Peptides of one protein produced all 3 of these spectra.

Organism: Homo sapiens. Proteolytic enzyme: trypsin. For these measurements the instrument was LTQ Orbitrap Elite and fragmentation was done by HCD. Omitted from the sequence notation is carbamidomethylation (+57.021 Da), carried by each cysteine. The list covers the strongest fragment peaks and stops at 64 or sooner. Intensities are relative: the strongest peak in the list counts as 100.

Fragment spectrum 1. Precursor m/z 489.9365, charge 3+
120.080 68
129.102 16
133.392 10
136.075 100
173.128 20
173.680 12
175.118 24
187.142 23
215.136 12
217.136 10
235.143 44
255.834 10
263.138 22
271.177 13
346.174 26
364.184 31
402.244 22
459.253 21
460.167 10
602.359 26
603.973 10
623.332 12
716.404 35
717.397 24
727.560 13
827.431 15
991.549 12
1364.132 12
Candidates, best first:
- YVTIFQNISNLR	high, 99%
Ion assignments:
136.075,Imm-Y
120.080,Imm-F
235.143,a2
716.404,y6
364.184,b3
602.359,y5
346.174,b3-H2O
175.118,y1
187.142,int(TI-CO)
402.244,y3
263.138,b2
459.253,b4-H2O
827.431,y7-NH3
271.177,y2-NH3
215.136,int(TI)

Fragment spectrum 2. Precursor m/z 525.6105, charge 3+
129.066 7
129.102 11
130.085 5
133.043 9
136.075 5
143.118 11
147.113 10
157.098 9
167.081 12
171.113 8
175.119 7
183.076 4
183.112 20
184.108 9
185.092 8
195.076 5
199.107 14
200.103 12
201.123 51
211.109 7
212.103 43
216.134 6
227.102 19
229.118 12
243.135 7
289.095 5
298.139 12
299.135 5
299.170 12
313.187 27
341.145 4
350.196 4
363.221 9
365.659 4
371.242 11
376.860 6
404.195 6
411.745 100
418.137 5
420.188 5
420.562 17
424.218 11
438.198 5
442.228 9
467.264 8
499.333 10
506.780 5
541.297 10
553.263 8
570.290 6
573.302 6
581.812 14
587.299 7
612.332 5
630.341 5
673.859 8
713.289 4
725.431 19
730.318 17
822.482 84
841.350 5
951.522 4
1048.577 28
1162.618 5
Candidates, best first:
- EVSPNPEPPEKPVR	high, 99%
Ion assignments:
411.745,y7²⁺
822.482,y7
201.123,a2
212.103,int(PN)
1048.577,y9
725.431,y6
227.102,int(PE)
420.562,y11³⁺
199.107,int(PE-CO)
581.812,y10²⁺
229.118,b2
167.081,int(SP-H2O)
298.139,b3-H2O
371.242,y3
499.333,y4
363.221,y6²⁺
184.108,int(PN-CO)
157.098,int(SP-CO)
185.092,int(SP)
467.264,y8-H2O²⁺
673.859,y12²⁺
211.109,b2-H2O
175.119,y1
573.302,y10-NH3²⁺
438.198,int(PNPE)
630.341,y11²⁺
299.135,int(SPN)
1162.618,y10
341.145,int(NPE)
951.522,y8

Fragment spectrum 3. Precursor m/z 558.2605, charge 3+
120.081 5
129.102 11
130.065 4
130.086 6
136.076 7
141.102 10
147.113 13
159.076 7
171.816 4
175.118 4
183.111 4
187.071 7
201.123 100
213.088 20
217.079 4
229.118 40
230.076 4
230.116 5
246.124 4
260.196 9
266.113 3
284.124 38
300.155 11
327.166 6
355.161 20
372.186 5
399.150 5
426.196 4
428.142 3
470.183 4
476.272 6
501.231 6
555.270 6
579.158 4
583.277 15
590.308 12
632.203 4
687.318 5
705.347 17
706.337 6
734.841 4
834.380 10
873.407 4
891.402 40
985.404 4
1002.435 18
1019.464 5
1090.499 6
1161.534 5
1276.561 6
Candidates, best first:
- DLAPDAAQGEDNSEIK	high, 99%
Ion assignments:
201.123,a2
229.118,b2
891.402,y8
284.124,int(APD)
213.088,int(PD)
355.161,int(APDA)
1002.435,y9-NH3
705.347,y6
583.277,b6
147.113,y1
590.308,y5
300.155,b3
129.102,y1-H2O
834.380,y7
260.196,y2
187.071,int(DA)
159.076,int(DA-CO)
476.272,y4
1276.561,y12
130.086,y1-NH3
1090.499,y10
501.231,y9-H2O²⁺
1019.464,y9
687.318,y13²⁺
1161.534,y11
873.407,y8-H2O
230.076,int(DN)

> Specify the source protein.
Bridging integrator 2 (BIN2, Q9UBW5).

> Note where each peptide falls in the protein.
YVTIFQNISNLR (206-217), DLAPDAAQGEDNSEIK (298-313), EVSPNPEPPEKPVR (464-477).

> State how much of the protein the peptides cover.
The sequence coverage is 42 of 565 residues, equal to 7%.